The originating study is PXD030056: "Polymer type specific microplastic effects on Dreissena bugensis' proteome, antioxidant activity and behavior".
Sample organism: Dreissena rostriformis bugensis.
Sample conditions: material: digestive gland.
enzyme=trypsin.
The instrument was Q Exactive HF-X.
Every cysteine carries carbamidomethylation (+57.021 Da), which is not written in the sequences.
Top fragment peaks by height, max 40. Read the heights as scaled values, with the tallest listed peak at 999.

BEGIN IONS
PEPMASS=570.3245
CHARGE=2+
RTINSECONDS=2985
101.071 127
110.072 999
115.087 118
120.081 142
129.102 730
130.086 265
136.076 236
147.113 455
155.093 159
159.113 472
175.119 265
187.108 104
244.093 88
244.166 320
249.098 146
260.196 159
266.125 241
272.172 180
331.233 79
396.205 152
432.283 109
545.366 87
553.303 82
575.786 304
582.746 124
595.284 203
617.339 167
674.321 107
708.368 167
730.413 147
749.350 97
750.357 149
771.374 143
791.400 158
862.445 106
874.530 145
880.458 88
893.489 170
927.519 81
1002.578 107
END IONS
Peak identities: 147.113 = y1 +K; 260.196 = y2 +L; 331.233 = y3 +A; 432.283 = y4 +T; 545.366 = y5 +I; 874.530 = y8 +ETV; 1002.578 = y9 +Q; 266.125 = b2 +HQ; 595.284 = b5 +ETV; 708.368 = b6 +I; 880.458 = b8 +TA; 129.102 = y1-H2O; 130.086 = y1-NH3; 249.098 = b2-NH3; 791.400 = b7-H2O; 396.205 = b7-H2O²⁺; 862.445 = b8-H2O; 101.071 = imm. Q; 110.072 = imm. H
Suggested sequence: HQETVITALK
Assignment confidence: 99%
Competing matches: n/a
PTMs: none; Formula: C50H86N14O16; Precursor error: -0.2 ppm; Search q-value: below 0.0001; Neutral mass: 1138.634 Da; Residues whose order the peaks leave open: E3-V5